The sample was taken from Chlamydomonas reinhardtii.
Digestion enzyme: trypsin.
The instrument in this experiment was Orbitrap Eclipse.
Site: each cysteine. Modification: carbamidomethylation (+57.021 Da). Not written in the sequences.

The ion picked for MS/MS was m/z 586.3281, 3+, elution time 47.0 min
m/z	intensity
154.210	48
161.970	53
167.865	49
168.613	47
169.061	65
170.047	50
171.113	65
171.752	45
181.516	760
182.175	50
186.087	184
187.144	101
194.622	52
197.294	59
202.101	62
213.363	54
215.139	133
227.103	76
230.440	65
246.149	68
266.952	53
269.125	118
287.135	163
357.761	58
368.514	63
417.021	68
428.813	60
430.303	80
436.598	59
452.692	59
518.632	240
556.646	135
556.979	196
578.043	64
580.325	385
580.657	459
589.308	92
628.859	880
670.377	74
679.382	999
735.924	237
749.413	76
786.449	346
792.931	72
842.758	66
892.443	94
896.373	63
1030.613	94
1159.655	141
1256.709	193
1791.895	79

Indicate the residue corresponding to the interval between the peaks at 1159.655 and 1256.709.
That is a gap of 97.054, so it matches proline (P) (residue mass 97.053).

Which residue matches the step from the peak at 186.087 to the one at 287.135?
A gap of 101.048 fits threonine (T), residue mass 101.048.

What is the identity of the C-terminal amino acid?
The residue is lysine (K).

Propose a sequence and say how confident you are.
ANTITPEETELKGLLK
Probability correct: 99%

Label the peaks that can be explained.
187.144 (y(3) 2+ +LLK), 430.303 (y(4) +G), 1030.613 (y(9)), 1159.655 (y(10) +E), 1256.709 (y(11) +P), 628.859 (y(11) 2+), 679.382 (y(12) 2+ +T), 735.924 (y(13) 2+ +I), 786.449 (y(14) 2+ +T), 186.087 (b(2) +AN), 287.135 (b(3) +T), 670.377 (y(12)-H2O 2+), 169.061 (b(2)-NH3), 269.125 (b(3)-H2O), 580.657 (parent-NH3 3+), 171.113 (internal GL), 215.139 (internal TI), 227.103 (internal PE)

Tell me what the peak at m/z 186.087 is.
The peak at m/z 186.087 is assigned to b(2), which represents the first 2 residues (AN), charge 1+.

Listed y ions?
y3, y4, y9, y10, y11, y12, y13 and y14.

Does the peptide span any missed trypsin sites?
Yes, 1: after K12.